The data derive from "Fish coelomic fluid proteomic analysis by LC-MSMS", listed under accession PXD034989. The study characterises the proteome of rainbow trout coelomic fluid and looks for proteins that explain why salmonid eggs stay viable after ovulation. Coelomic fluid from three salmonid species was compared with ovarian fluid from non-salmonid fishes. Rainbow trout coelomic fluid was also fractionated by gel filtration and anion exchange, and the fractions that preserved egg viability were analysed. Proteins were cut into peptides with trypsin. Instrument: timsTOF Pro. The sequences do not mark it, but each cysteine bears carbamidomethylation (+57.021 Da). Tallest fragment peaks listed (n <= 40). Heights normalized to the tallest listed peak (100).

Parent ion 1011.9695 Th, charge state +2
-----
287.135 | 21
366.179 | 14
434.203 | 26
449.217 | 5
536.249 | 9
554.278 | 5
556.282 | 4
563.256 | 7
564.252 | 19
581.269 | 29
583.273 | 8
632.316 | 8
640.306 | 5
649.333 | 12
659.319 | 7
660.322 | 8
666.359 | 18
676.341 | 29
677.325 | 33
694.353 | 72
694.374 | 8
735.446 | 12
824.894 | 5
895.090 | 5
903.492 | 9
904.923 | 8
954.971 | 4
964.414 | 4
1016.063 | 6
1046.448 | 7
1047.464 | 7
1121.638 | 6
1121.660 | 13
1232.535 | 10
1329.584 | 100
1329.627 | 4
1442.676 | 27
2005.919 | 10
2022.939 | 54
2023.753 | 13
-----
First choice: NTAFFLPWNGSEYWYK
Est. probability: 90%
Modifications: none
Formula: C100H127N21O25
Monoisotopic mass: 2021.9312 Da
Precursor error: -3.3 ppm
Cleavages seen: 7 of 15
Neutral mass: 2021.924 Da
Order taken from the database: N1-A3, N9-E12, Y13-K16
Fragment annotation: b3 287.14; int. AFF 366.18; b4 434.20; b5-H2O 563.26; b5-NH3 564.25; b5 581.27; y4 659.32; a6 666.36; b6-H2O 676.34; b6-NH3 677.33; b6 694.35; y8 1046.45; y9 1232.54; y10 1329.58; y11 1442.68; prec 2022.94